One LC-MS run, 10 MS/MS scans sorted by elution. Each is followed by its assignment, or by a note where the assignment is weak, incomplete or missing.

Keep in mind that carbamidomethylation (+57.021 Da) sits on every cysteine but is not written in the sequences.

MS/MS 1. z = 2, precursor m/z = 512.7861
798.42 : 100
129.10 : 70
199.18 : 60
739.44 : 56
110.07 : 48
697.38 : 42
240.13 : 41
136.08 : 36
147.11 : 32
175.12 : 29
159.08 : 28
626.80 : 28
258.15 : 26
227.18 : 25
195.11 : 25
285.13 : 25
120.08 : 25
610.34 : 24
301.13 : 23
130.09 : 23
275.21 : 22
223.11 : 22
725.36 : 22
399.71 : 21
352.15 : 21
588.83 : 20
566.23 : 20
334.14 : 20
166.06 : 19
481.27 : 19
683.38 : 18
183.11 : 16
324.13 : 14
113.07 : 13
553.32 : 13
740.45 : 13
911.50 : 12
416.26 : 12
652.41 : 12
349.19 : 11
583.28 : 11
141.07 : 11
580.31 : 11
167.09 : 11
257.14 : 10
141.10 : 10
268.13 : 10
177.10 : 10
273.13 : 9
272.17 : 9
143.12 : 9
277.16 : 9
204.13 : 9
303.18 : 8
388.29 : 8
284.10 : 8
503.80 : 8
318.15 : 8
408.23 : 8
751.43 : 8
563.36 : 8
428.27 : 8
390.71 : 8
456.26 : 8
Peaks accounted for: no assignments
What it could be: no confident match

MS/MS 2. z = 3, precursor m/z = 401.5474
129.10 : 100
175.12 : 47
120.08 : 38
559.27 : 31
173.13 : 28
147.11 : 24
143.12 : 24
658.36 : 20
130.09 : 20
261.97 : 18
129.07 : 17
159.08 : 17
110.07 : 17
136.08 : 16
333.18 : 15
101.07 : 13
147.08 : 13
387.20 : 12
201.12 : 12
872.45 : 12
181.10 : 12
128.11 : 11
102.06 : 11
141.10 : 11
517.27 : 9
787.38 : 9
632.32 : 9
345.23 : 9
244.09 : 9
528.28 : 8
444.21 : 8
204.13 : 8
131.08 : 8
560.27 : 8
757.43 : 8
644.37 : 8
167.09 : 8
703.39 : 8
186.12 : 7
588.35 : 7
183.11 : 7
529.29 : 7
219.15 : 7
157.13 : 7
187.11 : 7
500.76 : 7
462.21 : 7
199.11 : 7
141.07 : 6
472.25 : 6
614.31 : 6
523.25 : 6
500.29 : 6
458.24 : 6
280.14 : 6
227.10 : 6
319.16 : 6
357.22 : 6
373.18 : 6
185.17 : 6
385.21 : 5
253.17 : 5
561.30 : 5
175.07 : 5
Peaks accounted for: y1 +K (147.11), y3 +GE (333.18), y3++ (167.09), y4 +E (462.21), y5 +P (559.27), y5++ (280.14), y7 +LD (787.38), y8++ +K (458.24), b2 +SS (175.07), b6 (644.37), y1-H2O (129.10), y1-NH3 (130.09), y4-H2O (444.21), a2 (147.08), immonium E (102.06)
What it could be:
#1 SSLKLDPEGEK (95%)
Protein's organism: Equus caballus

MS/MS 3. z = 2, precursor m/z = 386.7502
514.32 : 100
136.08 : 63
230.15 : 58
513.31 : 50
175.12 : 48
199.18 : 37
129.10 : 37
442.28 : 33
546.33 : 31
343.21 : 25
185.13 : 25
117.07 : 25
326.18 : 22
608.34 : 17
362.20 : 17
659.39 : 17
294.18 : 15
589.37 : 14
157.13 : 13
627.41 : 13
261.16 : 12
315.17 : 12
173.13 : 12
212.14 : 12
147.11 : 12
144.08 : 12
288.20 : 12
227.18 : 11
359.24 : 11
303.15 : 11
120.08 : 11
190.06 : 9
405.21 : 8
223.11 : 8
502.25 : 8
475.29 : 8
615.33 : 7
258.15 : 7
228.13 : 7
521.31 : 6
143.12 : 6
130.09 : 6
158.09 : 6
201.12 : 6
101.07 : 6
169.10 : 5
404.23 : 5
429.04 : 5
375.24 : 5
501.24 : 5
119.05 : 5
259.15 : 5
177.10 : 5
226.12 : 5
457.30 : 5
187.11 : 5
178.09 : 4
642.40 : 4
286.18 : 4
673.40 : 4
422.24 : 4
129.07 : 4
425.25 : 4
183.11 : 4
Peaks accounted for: y1 +K (147.11), y2 +N (261.16), y3 +T (362.20), y4 +L (475.29), y5 +A (546.33), b2 +IL (227.18), y1-H2O (129.10), y1-NH3 (130.09), a2 (199.18)
What it could be:
#1 ILALTNK (80%)
#2 none of these (20%)

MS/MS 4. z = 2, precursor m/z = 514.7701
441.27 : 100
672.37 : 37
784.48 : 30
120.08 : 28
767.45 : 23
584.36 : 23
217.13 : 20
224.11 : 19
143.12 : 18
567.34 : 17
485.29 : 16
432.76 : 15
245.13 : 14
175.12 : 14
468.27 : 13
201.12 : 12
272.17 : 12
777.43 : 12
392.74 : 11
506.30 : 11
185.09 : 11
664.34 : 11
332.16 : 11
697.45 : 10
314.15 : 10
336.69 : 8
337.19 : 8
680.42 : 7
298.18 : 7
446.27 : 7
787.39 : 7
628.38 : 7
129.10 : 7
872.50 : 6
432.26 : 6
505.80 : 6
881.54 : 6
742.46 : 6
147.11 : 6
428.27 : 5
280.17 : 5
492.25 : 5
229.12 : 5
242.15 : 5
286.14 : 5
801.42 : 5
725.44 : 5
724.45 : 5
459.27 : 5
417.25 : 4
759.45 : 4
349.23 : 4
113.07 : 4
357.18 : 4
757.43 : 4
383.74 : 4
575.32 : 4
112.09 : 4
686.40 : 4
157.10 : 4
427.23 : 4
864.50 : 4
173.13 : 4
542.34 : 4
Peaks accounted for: y1 +R (175.12), y4 +ALS (446.27), y5 +E (575.32), y6 +P (672.37), y6++ (336.69), y7 +D (787.39), b3 +AGL (242.15), b4 +D (357.18), y4-H2O (428.27), immonium R-NH3 (112.09)
What it could be:
#1 AGLDPEALSR (90%)
Protein's organism: Equus caballus

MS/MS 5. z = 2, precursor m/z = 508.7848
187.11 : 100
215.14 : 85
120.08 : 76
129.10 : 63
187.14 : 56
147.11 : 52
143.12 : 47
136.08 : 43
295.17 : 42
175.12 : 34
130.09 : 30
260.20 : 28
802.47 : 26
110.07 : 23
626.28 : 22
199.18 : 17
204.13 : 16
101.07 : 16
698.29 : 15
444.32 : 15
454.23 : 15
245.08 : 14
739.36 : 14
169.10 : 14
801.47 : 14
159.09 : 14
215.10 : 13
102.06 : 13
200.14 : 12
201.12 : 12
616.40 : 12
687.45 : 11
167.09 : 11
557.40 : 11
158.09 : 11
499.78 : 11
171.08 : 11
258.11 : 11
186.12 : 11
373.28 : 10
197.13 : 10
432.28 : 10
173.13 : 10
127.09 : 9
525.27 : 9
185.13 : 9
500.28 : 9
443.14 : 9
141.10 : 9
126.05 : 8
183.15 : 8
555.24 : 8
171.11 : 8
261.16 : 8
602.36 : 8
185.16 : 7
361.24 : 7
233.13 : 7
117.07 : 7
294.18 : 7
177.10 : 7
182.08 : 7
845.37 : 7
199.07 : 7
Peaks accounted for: y1 +K (147.11), y2 +L (260.20), y3 +L (373.28), y4 +A (444.32), y5 +L (557.40), y7 +DE (801.47), y1-H2O (129.10), y1-NH3 (130.09), b2-NH3 (199.07), b4-NH3 (443.14), b5-H2O (555.24), b6-H2O (626.28), b7-H2O (739.36), a1 (101.07), p-H2O++ (499.78), p-NH3++ (500.28), immonium E (102.06)
What it could be:
#1 QSDELALLK (98%)
Protein's organism: Equus caballus

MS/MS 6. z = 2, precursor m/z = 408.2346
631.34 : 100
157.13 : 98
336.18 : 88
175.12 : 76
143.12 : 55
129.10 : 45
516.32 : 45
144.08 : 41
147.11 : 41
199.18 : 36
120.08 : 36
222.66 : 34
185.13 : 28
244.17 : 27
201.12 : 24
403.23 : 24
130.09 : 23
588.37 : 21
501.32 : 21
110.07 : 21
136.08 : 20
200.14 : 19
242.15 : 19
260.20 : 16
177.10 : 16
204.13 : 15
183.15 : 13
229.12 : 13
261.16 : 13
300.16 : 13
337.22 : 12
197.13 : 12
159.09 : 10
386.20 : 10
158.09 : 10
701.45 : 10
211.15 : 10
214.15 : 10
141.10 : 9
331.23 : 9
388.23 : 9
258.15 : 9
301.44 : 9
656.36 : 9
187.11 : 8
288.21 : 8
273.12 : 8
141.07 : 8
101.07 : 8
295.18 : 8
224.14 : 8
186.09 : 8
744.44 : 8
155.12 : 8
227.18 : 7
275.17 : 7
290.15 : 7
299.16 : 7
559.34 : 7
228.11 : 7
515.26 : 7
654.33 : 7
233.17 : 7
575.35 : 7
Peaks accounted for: y1 +R (175.12), y2 +D (290.15), y3 +L (403.23), y4 +L (516.32), y5 +D (631.34), b2 +AL (185.13), b3 +D (300.16), y1-NH3 (158.09), y2-NH3 (273.12), y3-NH3 (386.20), a2 (157.13)
What it could be:
#1 ALDLLDR (90%)

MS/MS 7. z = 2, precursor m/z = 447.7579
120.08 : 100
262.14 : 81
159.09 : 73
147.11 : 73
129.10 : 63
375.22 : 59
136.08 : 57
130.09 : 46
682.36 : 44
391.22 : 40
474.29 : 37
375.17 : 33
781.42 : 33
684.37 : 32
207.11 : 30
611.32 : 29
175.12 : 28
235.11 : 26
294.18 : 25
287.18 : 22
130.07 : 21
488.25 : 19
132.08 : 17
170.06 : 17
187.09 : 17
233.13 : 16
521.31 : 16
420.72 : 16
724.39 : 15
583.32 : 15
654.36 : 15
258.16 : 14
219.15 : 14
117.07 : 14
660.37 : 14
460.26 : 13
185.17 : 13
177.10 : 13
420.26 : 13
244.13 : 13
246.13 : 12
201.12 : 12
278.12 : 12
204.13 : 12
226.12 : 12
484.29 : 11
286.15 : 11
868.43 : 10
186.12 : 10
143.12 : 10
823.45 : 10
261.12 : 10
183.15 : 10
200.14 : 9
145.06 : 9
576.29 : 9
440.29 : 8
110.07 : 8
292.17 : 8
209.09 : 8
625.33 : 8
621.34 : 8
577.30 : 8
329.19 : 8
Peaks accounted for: y1 +K (147.11), y2 +F (294.18), y4 +NL (521.31), y5 +Y (684.37), y6 +P (781.42), y6++ (391.22), b4 (488.25), y1-H2O (129.10), y1-NH3 (130.09), b5-H2O (583.32), a2 (183.15), a4 (460.26), internal-PYN (375.17), immonium F (120.08), immonium Y (136.08)
What it could be:
#1 IPYNLFK (90%)
Protein's organism: Equus caballus

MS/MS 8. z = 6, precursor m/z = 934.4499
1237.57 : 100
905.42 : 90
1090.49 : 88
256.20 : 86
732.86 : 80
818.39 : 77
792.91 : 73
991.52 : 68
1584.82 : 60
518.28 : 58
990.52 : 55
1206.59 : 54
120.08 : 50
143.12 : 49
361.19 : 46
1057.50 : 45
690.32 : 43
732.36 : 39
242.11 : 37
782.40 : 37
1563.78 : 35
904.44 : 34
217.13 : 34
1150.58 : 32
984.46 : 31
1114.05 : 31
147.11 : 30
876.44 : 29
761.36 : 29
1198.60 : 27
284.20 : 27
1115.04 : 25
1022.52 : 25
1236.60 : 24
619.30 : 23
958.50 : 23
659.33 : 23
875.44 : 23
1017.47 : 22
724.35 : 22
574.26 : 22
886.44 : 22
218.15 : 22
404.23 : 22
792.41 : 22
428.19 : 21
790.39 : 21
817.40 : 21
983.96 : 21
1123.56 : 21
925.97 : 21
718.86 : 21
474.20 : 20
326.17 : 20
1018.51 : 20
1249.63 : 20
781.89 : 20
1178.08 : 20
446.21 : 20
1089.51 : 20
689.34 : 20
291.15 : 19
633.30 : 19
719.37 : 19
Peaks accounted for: no assignments
What it could be: unknown
A peptide near this m/z would explain some peaks: SGPFGQIFRPDNFVFGQSGAGNNWAK [z=3] - y1 (147.11), y2 (218.15), b3 (242.11), y3 (404.23), b5 (446.21), y4 (518.28), b6 (574.26), y8 (817.40), b9 (990.52), y11 (1089.51)

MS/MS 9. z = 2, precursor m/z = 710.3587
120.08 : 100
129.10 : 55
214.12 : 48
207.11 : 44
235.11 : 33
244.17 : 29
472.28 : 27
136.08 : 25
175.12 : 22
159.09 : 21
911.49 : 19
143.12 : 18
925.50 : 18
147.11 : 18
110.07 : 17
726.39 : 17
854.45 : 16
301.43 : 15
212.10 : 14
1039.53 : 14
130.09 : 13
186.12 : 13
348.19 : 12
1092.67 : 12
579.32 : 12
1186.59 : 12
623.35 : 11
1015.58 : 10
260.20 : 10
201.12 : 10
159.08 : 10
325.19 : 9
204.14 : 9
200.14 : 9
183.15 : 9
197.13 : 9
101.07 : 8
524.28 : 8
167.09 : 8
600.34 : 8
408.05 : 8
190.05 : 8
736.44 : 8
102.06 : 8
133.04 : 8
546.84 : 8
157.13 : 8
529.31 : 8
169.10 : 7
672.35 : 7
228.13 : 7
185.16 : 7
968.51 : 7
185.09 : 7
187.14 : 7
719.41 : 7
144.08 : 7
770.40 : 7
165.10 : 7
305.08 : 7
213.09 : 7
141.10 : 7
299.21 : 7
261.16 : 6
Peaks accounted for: y1 +K (147.11), y2 +L (260.20), y4 +PD (472.28), b2 +SF (235.11), b3 +L (348.19), y1-H2O (129.10), y1-NH3 (130.09), a2 (207.11), immonium F (120.08), immonium W (159.09)
What it could be:
#1 SFLALDWDPDLK (55%)
#2 none of these (45%)

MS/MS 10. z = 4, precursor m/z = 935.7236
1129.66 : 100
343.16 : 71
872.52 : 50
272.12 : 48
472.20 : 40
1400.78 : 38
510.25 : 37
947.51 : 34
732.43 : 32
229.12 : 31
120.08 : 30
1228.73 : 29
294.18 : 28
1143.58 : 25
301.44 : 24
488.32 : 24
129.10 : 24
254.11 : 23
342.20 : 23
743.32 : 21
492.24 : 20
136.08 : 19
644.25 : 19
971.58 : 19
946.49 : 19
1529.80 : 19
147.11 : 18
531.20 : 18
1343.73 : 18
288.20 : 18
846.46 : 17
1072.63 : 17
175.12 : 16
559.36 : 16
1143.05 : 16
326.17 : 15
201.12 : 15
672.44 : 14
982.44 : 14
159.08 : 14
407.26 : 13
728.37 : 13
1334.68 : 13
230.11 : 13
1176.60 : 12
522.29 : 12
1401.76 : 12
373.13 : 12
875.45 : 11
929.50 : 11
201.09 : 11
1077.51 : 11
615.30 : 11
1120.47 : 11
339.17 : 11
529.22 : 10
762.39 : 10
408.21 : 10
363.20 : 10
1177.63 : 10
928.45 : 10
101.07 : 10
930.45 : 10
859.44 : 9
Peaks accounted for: y1 +K (147.11), y2 +F (294.18), y3 +L (407.26), y4 +D (522.29), y6 +PL (732.43), y7 +N (846.46), y8 +T (947.51), y10 +TQ (1176.60), y12 +SA (1334.68), y16++ (859.44), y22++ (1143.05), b2 +DL (229.12), b3 +L (342.20), b6 +ASD (615.30), b7 +I (728.37), b8 +F (875.45), b9 +A (946.49), y1-H2O (129.10), y8-H2O (929.50), a2 (201.12), internal-PLD (326.17), internal-SPTG (343.16), internal-PPVSE (510.25), immonium Q (101.07), immonium F (120.08)
What it could be:
#1 DLLASDIFAPPVSEPPGQTSPTGQSATQTNPLDLFK (90%)
Protein's organism: Equus caballus

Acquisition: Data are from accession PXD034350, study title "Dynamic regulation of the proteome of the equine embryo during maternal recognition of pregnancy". The sample was prepared from Equus caballus. Embryo samples concentrated on 10K Amicon filters, short SDS-PAGE, in-gel reduction, alkylation, LysC and trypsin digestion; nano-LC on a 50 cm C18 EasySpray column coupled to a Q Exactive HF-X, data-dependent acquisition, MaxQuant analysis. Recorded for this sample: material: embryo (conceptus). Protease used: trypsin. The peptide ions were fragmented by HCD.